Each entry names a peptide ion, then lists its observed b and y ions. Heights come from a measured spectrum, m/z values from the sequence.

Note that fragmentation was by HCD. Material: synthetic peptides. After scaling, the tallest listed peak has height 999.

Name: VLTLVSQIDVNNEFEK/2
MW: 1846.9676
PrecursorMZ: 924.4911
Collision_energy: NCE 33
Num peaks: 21
147.113 109 y1
213.160 508 b2
276.155 35 y2
314.207 859 b3
423.224 193 y3
427.292 277 b4
526.360 87 b5
552.266 107 y4
613.392 31 b6
666.309 186 y5
741.451 32 b7
780.352 476 y6
854.535 24 b8
879.421 306 y7
994.448 573 y8
1107.532 447 y9
1235.590 167 y10
1322.622 999 y11
1421.691 349 y12
1534.775 100 y13
1635.822 61 y14

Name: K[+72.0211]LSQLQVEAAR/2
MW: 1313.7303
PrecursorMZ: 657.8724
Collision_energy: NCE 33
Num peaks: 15
175.119 71 y1
246.156 25 y2
314.207 150 b2
317.193 87 y3
401.239 113 b3
446.236 96 y4
529.298 28 b4
545.304 109 y5
642.382 18 b5
673.363 212 y6
770.441 8 b6
786.447 250 y7
914.505 145 y8
1001.537 999 y9
1114.621 170 y10

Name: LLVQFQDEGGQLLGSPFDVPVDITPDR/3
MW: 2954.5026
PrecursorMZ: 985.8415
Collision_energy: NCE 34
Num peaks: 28
175.119 194 y1
227.175 231 b2
326.244 42 b3
387.199 163 y3
454.302 52 b4
456.743 52 y8++
488.246 157 y4
601.330 236 y5
601.371 36 b5
637.325 10 y11++
716.357 142 y6
729.429 38 b6
815.426 50 y7
844.456 42 b7
912.479 999 y8
973.499 53 b8
1011.547 232 y9
1030.520 36 b9
1087.542 53 b10
1126.574 158 y10
1215.600 151 b11
1273.642 79 y11
1328.684 69 b12
1370.695 395 y12
1457.727 32 y13
1498.790 12 b14
1514.749 177 y14
1627.833 29 y15

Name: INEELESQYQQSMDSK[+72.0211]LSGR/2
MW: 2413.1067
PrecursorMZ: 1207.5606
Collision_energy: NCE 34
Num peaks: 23
175.119 214 y1
228.134 311 b2
232.140 198 y2
319.172 477 y3
357.177 300 b3
432.257 357 y4
486.219 409 b4
599.304 64 b5
632.373 163 y5
719.405 999 y6
728.346 47 b6
815.378 26 b7
834.432 253 y7
943.437 23 b8
965.472 192 y8
1052.504 624 y9
1180.563 327 y10
1308.621 374 y11
1471.685 549 y12
1599.743 149 y13
1686.775 336 y14
1815.818 177 y15
1928.902 59 y16

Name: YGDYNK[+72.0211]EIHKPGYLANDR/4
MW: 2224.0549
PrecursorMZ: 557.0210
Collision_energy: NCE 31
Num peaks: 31
175.119 555 y1
221.092 292 b2
238.117 17 y4++
290.146 59 y2
294.659 48 y5++
336.119 212 b3
376.190 15 y6++
390.872 29 y10+++
404.189 141 y3
453.227 233 y8++
475.226 726 y4
492.237 22 b12+++
517.275 307 y9++
538.286 160 y13+++
585.804 147 y10++
588.310 259 y5
613.225 26 b5
630.655 40 y15+++
642.346 242 y11++
668.997 230 y16+++
688.004 242 y17+++
706.868 174 y12++
737.852 10 b12++
751.373 145 y6
806.926 264 y13++
813.341 21 b6
863.947 256 y14++
905.448 999 y8
945.479 109 y15++
1033.542 76 y9
1170.601 24 y10

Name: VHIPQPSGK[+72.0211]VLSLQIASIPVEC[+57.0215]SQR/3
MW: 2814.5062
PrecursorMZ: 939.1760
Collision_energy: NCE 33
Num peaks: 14
175.119 999 y1
237.135 281 b2
350.219 299 b3
508.780 134 b9++
558.314 72 b10++
575.330 66 b5
658.372 68 b12++
778.943 166 b14++
850.954 78 y15++
988.488 364 y8
1016.552 164 b9
1115.621 155 b10
1185.128 744 y21++
1228.705 202 b11

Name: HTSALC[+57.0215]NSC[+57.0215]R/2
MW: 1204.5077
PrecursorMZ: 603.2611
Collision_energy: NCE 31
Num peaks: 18
175.119 133 y1
239.114 654 b2
326.146 67 b3
335.150 14 y2
397.183 74 b4
405.173 38 y6++
422.182 45 y3
484.208 1 y8++
510.267 40 b5
536.225 74 y4
670.298 7 b6
696.255 207 y5
784.341 2 b7
809.339 158 y6
880.376 190 y7
967.408 999 y8
1031.403 11 b9
1068.456 595 y9